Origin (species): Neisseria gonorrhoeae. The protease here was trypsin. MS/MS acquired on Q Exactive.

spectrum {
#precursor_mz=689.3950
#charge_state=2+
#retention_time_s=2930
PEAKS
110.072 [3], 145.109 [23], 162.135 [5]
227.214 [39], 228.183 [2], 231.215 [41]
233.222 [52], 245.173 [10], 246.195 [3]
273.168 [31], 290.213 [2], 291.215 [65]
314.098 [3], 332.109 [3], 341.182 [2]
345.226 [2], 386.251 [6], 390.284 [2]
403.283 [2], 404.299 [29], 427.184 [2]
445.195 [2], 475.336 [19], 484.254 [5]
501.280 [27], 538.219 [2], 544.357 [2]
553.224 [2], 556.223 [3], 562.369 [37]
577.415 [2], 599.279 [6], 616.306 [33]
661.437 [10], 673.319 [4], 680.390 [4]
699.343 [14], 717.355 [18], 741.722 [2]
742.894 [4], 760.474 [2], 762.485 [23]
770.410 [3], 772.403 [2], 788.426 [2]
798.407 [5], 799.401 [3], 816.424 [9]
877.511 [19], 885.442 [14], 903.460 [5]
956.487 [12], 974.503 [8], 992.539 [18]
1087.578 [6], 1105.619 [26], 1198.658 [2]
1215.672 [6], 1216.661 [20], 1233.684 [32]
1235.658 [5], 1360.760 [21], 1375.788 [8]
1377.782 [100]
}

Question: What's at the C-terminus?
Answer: It is lysine (K).

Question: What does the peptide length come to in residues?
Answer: The peptide has 10 residues.

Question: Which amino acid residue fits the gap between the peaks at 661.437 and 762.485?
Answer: Gap: 101.048 | Match: threonine (T) | Residue mass: 101.048

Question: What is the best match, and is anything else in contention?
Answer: [+144.1021]-QLDDTVSAIK[+144.1021]
Posterior probability: 99%

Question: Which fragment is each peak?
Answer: cleaved tag (145.109), a1 (245.173), b1 (273.168), y1 (291.215), int. DDT-H2O (314.098), int. DDT (332.109), b2 (386.251), y2 (404.299), int. LDDT (445.195), y3 (475.336), b3-NH3 (484.254), b3 (501.280), y4-H2O (544.357), y4 (562.369), b4-NH3 (599.279), b4 (616.306), y5 (661.437), prec-H2O^2 (680.390), b5-H2O (699.343), b5 (717.355), y6 (762.485), a6 (788.426), b6-H2O (798.407), b6-NH3 (799.401), b6 (816.424), y7 (877.511), b7-H2O (885.442), b7 (903.460), b8-H2O (956.487), y8 (992.539), b9 (1087.578), y9 (1105.619), prec (1377.782)

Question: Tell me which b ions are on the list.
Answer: b1, b2, b3, b4, b5, b6, b7 and b9.

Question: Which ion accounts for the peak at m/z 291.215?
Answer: The annotation at m/z 291.215 is y1, which stands for the last residue (K), charge 1+.